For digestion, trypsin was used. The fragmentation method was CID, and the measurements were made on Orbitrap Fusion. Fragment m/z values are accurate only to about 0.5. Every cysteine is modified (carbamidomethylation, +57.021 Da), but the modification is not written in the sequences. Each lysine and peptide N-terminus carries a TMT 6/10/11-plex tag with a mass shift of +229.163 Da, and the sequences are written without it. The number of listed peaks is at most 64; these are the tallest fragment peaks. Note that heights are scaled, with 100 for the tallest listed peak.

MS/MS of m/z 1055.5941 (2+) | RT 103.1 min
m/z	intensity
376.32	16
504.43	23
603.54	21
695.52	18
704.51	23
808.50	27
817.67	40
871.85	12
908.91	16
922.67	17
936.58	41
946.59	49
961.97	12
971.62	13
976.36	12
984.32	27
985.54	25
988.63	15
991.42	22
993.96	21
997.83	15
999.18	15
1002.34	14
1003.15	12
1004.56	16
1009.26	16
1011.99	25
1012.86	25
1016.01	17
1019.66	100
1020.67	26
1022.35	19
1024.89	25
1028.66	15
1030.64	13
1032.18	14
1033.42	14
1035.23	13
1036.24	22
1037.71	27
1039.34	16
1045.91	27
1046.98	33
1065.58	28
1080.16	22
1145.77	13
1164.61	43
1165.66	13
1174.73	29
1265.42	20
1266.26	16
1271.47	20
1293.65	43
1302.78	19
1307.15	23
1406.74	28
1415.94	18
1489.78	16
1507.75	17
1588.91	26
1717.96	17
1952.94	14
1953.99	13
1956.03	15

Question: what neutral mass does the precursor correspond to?
M = (m/z − 1.00728) × 2 = 2109.174 Da.

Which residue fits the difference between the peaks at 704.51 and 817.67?
Difference 113.16, in line with leucine or isoleucine (L/I) (residue mass 113.08).

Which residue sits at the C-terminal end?
K = lysine.

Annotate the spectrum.
m/z 376.32: y1 +K
m/z 504.43: y2 +Q
m/z 603.54: y3 +V
m/z 704.51: y4 +T
m/z 817.67: y5 +L
m/z 946.59: y6 +E
m/z 1174.73: y8 +EV
m/z 1302.78: y9 +Q
m/z 1415.94: y10 +L
m/z 1717.96: y13 +SNT
m/z 695.52: b4
m/z 808.50: b5 +L
m/z 936.58: b6 +Q
m/z 1065.58: b7 +E
m/z 1164.61: b8 +V
m/z 1293.65: b9 +E
m/z 1406.74: b10 +L
m/z 1507.75: b11 +T
m/z 1028.66: y7-NH3
m/z 1489.78: b11-H2O
m/z 1588.91: b12-H2O
m/z 1046.98: parent-H2O^2+
m/z 1165.66: b8 13C

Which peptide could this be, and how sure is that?
YSNTLQEVELTVQK (almost certain)

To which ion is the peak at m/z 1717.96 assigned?
Peak at m/z 1717.96, assigned y13: the last 13 residues (SNTLQEVELTVQK), charge 1+.

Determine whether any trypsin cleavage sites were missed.
None.